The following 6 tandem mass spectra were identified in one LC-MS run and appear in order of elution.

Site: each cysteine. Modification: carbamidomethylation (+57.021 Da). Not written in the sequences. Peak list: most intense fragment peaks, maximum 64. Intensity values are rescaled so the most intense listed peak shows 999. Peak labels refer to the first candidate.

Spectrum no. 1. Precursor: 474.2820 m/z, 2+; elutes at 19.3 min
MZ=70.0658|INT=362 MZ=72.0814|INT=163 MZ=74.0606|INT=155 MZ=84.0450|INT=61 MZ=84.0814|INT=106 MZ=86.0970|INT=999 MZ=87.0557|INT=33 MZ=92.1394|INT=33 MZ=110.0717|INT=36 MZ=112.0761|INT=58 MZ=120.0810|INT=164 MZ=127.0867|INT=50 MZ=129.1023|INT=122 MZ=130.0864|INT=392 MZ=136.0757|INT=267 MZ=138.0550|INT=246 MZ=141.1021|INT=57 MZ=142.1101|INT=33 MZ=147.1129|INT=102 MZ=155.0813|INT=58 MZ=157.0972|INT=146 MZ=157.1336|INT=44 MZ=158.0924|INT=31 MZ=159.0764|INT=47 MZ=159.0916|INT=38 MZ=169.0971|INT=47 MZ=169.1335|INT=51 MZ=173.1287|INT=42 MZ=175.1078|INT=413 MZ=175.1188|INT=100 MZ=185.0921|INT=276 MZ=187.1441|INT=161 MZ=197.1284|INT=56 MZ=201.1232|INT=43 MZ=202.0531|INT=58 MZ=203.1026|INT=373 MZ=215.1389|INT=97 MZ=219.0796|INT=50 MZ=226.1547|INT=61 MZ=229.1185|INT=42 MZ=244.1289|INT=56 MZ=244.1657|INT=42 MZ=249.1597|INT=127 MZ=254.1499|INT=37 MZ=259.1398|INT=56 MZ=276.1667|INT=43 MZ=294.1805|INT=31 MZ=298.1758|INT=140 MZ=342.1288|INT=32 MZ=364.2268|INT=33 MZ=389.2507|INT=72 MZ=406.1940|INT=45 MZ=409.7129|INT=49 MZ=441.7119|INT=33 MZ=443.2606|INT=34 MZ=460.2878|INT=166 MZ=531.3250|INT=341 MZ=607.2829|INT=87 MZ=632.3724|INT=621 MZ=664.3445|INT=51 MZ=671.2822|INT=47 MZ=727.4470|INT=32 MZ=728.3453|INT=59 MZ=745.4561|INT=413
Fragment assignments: L/I immonium = 86.0970, y6 = 632.3724, a2 = 175.1078, y7 = 745.4561, b2 = 203.1026, y5 = 531.3250, b2-H2O = 185.0921, y4 = 460.2878, int(TL-CO) = 187.1441, a1 = 74.0606, b3-H2O = 298.1758, y1 = 175.1188, int(TL) = 215.1389, y3 = 389.2507, int(TL-H2O) = 197.1284, y2-NH3 = 259.1398, int(TAA) = 244.1289, y2 = 276.1667, y4-NH3 = 443.2606, y7-H2O^2+ = 364.2268, y7-H2O = 727.4470, y1-NH3 = 158.0924
Rank 1: TTLTAAITR
Confidence: confident, 99%
Next best: none found
Explained intensity: 56%
Cleavages seen: 7 of 8
Neutral mass: 946.549 Da

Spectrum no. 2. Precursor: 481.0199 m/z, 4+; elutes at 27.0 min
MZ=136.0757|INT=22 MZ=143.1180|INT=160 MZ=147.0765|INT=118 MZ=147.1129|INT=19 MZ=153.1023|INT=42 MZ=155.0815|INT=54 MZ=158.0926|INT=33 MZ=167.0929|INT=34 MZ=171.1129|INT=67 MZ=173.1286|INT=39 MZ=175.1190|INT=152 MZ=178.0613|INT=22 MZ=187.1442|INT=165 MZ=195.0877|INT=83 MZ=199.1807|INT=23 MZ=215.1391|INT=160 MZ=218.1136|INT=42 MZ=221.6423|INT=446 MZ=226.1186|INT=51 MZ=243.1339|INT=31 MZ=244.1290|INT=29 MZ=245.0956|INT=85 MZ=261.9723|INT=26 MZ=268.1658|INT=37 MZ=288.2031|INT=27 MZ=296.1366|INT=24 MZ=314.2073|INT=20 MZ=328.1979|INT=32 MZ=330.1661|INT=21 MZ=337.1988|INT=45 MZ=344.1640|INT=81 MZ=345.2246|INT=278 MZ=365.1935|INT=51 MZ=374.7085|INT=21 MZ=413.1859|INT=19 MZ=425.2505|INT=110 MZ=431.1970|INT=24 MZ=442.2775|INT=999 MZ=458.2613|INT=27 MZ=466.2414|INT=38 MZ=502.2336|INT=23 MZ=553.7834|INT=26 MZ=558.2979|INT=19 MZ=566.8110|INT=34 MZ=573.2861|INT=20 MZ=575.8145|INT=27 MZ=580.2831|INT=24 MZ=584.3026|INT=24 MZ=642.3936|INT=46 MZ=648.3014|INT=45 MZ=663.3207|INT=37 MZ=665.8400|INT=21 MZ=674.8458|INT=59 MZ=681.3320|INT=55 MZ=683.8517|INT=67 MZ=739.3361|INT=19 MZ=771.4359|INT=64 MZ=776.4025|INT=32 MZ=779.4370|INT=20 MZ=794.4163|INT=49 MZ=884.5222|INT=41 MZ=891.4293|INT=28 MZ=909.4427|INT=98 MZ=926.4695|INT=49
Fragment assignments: y4 = 442.2775, y4^2+ = 221.6423, y3 = 345.2246, int(TI-CO) = 187.1442, a2 = 143.1180, int(TI) = 215.1391, y1 = 175.1190, y4-NH3 = 425.2505, b10 = 909.4427, int(GH) = 195.0877, b2 = 171.1129, b14^2+ = 683.8517, y7 = 771.4359, b14-H2O^2+ = 674.8458, b8 = 681.3320, int(PG) = 155.0815, b4 = 365.1935, b9 = 794.4163, y6 = 642.3936, a4 = 337.1988, b2-H2O = 153.1023, y8 = 884.5222, b5 = 466.2414, int(IPG) = 268.1658, b8-H2O = 663.3207, b12-H2O^2+ = 566.8110, int(GH-CO) = 167.0929, y1-NH3 = 158.0926, b9-H2O = 776.4025, y3-NH3 = 328.1979, int(LE) = 243.1339, int(DK) = 244.1290, b10-H2O = 891.4293, y2 = 288.2031, int(TIDK) = 458.2613, b12^2+ = 575.8145, int(GHT) = 296.1366, b7 = 580.2831, int(TID) = 330.1661
Rank 1: GLGHTGGTIDKLESIPGLR
Confidence: confident, 99%
Next best: none found
Explained intensity: 81%
Cleavages seen: 15 of 18
Protein match: thymidine phosphorylase (pdp, B5Y8P2)
Neutral mass: 1920.050 Da

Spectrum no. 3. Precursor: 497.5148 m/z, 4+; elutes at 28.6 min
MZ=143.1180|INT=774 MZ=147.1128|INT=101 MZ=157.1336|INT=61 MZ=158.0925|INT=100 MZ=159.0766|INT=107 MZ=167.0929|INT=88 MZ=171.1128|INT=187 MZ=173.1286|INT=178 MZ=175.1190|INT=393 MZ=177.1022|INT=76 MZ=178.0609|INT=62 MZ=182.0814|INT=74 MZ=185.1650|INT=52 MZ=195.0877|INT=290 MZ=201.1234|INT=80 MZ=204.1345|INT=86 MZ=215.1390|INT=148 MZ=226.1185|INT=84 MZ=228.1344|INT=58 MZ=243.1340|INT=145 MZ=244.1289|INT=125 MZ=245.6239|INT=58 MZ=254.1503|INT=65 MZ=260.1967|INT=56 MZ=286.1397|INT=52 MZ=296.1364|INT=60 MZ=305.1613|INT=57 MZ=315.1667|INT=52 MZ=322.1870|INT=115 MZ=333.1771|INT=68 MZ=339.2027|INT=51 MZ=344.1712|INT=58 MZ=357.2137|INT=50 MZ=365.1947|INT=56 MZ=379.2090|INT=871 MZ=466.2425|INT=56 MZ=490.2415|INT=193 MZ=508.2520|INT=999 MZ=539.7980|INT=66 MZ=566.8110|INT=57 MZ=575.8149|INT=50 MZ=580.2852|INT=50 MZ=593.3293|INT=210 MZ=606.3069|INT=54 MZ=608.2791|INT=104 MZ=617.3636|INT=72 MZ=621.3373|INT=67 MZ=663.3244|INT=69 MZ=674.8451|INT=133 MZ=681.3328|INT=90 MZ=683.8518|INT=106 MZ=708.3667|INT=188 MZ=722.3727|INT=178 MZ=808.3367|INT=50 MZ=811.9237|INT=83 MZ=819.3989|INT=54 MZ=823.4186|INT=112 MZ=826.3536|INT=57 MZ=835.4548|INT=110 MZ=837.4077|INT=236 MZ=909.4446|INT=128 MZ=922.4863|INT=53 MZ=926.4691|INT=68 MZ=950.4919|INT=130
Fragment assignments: y4 = 508.2520, y3 = 379.2090, a2 = 143.1180, y1 = 175.1190, int(GH) = 195.0877, y7 = 837.4077, y4-H2O = 490.2415, y6 = 708.3667, b2 = 171.1128, int(SI-CO) = 173.1286, int(TI) = 215.1390, int(LE) = 243.1340, b14-H2O^2+ = 674.8451, y8 = 950.4919, b10 = 909.4446, int(DK) = 244.1289, y2 = 322.1870, int(TG) = 159.0766, b14^2+ = 683.8518, y1-NH3 = 158.0925, b8 = 681.3328, int(GH-CO) = 167.0929, y15^2+ = 811.9237, int(SI) = 201.1234, b8-H2O = 663.3244, y5 = 621.3373, y9^2+ = 539.7980, int(GHT) = 296.1364, b3 = 228.1344, y4-H2O^2+ = 245.6239, b12-H2O^2+ = 566.8110, y2-NH3 = 305.1613, b5 = 466.2425, b4 = 365.1947, y7-H2O = 819.3989, y17^3+ = 606.3069, b7 = 580.2852, b12^2+ = 575.8149, int(IDK) = 357.2137
Rank 1: GLGHTGGTIDKLESIEGFR
Confidence: confident, 99%
Next best: none found
Explained intensity: 77%
Cleavages seen: 15 of 18
Protein match: Pyrimidine-nucleoside phosphorylase (Cthe_0678, A3DD84)
Neutral mass: 1986.030 Da

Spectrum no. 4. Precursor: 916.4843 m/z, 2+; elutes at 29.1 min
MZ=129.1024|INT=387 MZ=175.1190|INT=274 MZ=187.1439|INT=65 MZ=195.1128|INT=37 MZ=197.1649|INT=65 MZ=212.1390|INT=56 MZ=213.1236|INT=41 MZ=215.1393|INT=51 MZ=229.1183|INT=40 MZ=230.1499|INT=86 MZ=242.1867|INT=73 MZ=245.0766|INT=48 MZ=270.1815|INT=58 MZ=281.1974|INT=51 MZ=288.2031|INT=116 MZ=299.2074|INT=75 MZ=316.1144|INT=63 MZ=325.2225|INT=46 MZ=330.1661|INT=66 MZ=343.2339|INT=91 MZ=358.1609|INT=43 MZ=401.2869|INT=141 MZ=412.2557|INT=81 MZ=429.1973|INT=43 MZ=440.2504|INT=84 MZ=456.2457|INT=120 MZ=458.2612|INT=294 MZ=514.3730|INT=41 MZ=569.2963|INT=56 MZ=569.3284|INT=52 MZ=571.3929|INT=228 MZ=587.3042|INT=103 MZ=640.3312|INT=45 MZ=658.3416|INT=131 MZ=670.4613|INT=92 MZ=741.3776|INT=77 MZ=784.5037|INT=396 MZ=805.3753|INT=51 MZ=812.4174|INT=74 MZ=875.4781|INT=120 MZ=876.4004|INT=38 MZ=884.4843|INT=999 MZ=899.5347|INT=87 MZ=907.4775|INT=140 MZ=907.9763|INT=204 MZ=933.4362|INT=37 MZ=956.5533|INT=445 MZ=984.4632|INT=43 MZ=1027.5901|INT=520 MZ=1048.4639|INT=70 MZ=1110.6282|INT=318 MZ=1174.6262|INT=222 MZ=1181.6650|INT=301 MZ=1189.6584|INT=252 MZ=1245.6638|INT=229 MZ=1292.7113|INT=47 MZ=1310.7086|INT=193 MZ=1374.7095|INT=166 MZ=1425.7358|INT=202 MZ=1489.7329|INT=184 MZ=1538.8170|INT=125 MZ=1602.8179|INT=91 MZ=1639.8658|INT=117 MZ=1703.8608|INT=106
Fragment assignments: parent-CH4SO^2+ = 884.4843, y10 = 1027.5901, y9 = 956.5533, y7 = 784.5037, y11-CH4SO = 1110.6282, y12-CH4SO = 1181.6650, b4 = 458.2612, y1 = 175.1190, y12 = 1245.6638, y5 = 571.3929, y11 = 1174.6262, parent-NH3^2+ = 907.9763, y14-CH4SO = 1425.7358, y13-CH4SO = 1310.7086, y14 = 1489.7329, y13 = 1374.7095, y3 = 401.2869, parent-H2O^2+ = 907.4775, b6 = 658.3416, y15-CH4SO = 1538.8170, y16-CH4SO = 1639.8658, y2 = 288.2031, y16 = 1703.8608, b5 = 587.3042, y6 = 670.4613, y15 = 1602.8179, b3 = 343.2339, y8 = 899.5347, b2 = 230.1499, b4-H2O = 440.2504, b7-CH4SO = 741.3776, b8-CH4SO = 812.4174, b10 = 1048.4639, int(TLD) = 330.1661, int(TL-CO) = 187.1439, int(DEA) = 316.1144, int(VGL) = 270.1815, b5-H2O = 569.2963, b2-H2O = 212.1390, b7 = 805.3753, int(TL) = 215.1393, int(DE) = 245.0766, b3-H2O = 325.2225, b6-H2O = 640.3312, int(LDE) = 358.1609, b10-CH4SO = 984.4632, int(LDEA) = 429.1973, y4 = 514.3730, b2-NH3 = 213.1236, int(LD) = 229.1183, b9 = 933.4362
Rank 1: KTLDEAM(ox)AGDNVGLLLR
Confidence: confident, 99%
Next best: none found
Explained intensity: 85%
Cleavages seen: 16 of 16
Protein match: Elongation factor Tu (tuf, B5Y989)
Neutral mass: 1830.954 Da

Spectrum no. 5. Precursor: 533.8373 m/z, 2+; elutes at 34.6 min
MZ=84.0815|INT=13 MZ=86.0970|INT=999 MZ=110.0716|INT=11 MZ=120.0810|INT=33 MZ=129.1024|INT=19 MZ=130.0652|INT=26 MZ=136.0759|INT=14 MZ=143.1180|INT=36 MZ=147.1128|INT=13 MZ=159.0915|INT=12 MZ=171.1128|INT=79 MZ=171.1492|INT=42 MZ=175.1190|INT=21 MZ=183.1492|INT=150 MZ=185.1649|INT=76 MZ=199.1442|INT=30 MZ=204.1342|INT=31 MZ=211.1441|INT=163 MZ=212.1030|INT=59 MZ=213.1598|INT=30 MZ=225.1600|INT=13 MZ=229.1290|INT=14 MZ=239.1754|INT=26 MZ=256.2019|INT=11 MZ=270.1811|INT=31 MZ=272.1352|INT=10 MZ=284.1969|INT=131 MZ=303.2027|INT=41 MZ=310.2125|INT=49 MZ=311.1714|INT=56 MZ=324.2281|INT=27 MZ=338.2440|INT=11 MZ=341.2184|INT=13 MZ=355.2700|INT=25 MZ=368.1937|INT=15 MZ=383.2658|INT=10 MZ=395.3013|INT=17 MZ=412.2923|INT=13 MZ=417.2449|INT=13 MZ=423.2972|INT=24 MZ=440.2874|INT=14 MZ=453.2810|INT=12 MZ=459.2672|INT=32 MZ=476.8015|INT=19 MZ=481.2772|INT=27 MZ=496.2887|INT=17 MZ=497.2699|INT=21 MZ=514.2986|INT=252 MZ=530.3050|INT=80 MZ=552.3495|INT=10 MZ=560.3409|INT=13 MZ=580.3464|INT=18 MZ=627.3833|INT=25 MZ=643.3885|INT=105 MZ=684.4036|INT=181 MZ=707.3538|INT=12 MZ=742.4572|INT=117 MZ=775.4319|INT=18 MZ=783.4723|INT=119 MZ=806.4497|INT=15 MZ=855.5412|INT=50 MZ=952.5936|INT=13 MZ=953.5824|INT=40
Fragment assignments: L/I immonium = 86.0970, y5 = 514.2986, y7 = 684.4036, b3 = 284.1969, y8 = 783.4723, b2 = 171.1128, int(IV-CO) = 185.1649, int(PN) = 212.1030, int(PNV) = 311.1714, y3 = 303.2027, y10 = 953.5824, a2 = 143.1180, y2 = 204.1342, int(GIV) = 270.1811, int(IV) = 213.1598, y6 = 627.3833, a4 = 355.2700, y5-NH3 = 497.2699, y1-H2O = 129.1024, int(PNVG) = 368.1937, b5 = 440.2874, a5 = 412.2923, y4 = 417.2449, y1 = 147.1128, K-NH3 immonium = 84.0815, a3 = 256.2019, b4 = 383.2658
Rank 1: LGIVGLPNVGK
Confidence: confident, 99%
Next best: none found
Explained intensity: 65%
Cleavages seen: 10 of 10
Neutral mass: 1065.660 Da
Another precursor seems to contribute: LPIVLAAVNR (2+), giving y1 = 175.1190, b2 = 211.1441, b3 = 324.2281, b4 = 423.2972, y4 = 459.2672, y5 = 530.3050, y6 = 643.3885, y7 = 742.4572, y8 = 855.5412, y9 = 952.5936

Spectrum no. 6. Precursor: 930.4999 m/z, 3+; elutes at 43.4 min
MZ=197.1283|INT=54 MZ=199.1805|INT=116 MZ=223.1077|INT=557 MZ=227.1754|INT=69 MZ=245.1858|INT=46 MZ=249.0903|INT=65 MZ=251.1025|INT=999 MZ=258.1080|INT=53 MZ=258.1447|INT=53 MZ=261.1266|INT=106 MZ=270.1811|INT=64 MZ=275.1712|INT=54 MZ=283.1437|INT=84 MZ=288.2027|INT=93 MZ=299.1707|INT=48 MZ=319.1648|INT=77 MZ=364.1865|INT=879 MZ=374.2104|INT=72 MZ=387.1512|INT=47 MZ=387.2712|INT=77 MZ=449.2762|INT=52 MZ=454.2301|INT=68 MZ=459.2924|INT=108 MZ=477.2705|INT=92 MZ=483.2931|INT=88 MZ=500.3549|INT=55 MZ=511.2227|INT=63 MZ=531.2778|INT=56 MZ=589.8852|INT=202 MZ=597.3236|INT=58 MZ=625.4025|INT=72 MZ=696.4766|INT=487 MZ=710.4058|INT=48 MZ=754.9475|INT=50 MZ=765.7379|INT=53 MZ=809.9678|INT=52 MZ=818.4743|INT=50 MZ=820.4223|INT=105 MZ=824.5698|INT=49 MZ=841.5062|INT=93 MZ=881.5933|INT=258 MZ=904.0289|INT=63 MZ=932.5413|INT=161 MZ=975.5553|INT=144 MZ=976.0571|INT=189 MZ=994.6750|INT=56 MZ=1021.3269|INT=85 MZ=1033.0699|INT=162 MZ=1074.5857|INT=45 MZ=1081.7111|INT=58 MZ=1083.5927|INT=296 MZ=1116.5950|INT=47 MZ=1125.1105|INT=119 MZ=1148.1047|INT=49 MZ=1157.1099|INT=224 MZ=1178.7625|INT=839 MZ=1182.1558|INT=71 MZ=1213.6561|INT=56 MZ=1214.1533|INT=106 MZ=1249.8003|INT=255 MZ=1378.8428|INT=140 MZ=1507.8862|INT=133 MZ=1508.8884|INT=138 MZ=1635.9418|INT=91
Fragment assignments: b2 = 251.1025, b3 = 364.1865, y11 = 1178.7625, a2 = 223.1077, y6 = 696.4766, y21^2+ = 1083.5927, y8 = 881.5933, y12 = 1249.8003, y22^2+ = 1157.1099, y11^2+ = 589.8852, y19^2+ isotope = 976.0571, y20^2+ = 1033.0699, y19^2+ = 975.5553, y13 = 1378.8428, y14 isotope = 1508.8884, y14 = 1507.8862, y22-CH4SO^2+ = 1125.1105, int(LI-CO) = 199.1805, y23^2+ isotope = 1214.1533, int(IM(ox)) = 261.1266, y2 = 288.2027, b4 = 477.2705, y15 = 1635.9418, int(PSLGK) = 483.2931, y3 = 387.2712, y12^2+ = 625.4025, int(LIM(ox)) = 374.2104, int(LI) = 227.1754, int(M(ox)T) = 249.0903, y10 = 1081.7111, y9 = 994.6750, y23^2+ = 1213.6561, y4 = 500.3549, int(PV) = 197.1283, int(QE) = 258.1080, int(SLG) = 258.1447, y15-NH3^2+ = 809.9678, a4 = 449.2762, y15^2+ = 818.4743, y7 = 824.5698, y22-H2O^2+ = 1148.1047, int(GLQ) = 299.1707, int(QEE) = 387.1512, y21-H2O^2+ = 1074.5857
Rank 1: SYLIM(ox)TDSGGLQEEAPSLGKPVLVLR
Confidence: confident, 99%
Next best: none found
Explained intensity: 84%
Cleavages seen: 19 of 25
Protein match: UDP-N-acetylglucosamine 2-epimerase (non-hydrolyzing) (Cthe_2601, A3DIM2)
Neutral mass: 2788.478 Da

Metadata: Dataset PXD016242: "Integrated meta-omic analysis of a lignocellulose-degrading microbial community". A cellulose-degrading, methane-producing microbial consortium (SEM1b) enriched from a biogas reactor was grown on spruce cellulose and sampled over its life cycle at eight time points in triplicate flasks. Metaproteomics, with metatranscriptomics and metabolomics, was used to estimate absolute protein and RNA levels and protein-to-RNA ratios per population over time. Recorded for this sample: organism: SEM1b microbial consortium (Ruminiclostridium thermocellum, Coprothermobacter proteolyticus, Methanothermobacter thermautotrophicus and others); material: cells from culture; medium: spruce cellulose medium; time: 38 h. Digestion of the proteins employed trypsin. Note that the data were acquired on Q Exactive with HCD fragmentation.